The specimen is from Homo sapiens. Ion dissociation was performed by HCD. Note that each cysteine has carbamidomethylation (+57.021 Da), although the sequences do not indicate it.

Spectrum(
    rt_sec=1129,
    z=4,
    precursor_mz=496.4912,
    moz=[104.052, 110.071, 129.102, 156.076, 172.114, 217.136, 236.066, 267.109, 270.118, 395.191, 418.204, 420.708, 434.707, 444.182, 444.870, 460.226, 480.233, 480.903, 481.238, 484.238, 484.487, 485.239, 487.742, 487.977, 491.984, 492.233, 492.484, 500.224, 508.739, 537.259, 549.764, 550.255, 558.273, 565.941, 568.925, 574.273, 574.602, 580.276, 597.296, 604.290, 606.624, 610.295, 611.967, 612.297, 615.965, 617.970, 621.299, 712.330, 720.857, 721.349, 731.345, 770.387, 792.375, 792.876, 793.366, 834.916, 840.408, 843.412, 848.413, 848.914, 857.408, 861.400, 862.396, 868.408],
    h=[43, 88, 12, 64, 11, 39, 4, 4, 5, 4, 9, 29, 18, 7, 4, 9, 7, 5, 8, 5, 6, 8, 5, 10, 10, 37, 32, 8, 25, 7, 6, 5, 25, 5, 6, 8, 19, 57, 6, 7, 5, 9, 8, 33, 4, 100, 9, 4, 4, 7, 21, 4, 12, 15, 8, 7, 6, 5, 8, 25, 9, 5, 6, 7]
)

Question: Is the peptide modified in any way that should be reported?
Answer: Nope.

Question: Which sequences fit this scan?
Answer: MLERSNHVSRTEVSSNH
Reliability: very strong

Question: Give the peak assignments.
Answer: 617.970 y16+++, 110.071 Imm-H, 156.076 y1, 580.276 y15+++, 104.052 Imm-M, 217.136 a2, 492.233 precursor-NH3++++, 492.484 precursor-NH3++++ isotope, 558.273 y10++, 508.739 y9++, 731.345 b6, 434.707 b7++, 491.984 precursor-H2O++++, 418.204 y11+++, 857.408 b15++, 848.413 b15-H2O++, 481.238 b12+++ isotope, 500.224 y9-NH3++, 868.408 b7, 537.259 y14+++, 444.182 y4, 597.296 b10-NH3++, 840.408 a7, 549.764 y10-NH3++, 480.903 b12+++, 861.400 y15-NH3++, 484.238 b8++, 270.118 y2, 770.387 b13++, 720.857 b12++

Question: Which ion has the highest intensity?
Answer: m/z 617.970 represents y16+++, namely the last 16 residues (LERSNHVSRTEVSSNH), charge 3+.

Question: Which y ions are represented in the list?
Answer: y1, y2, y4, y9, y10, y11, y14, y15 and y16.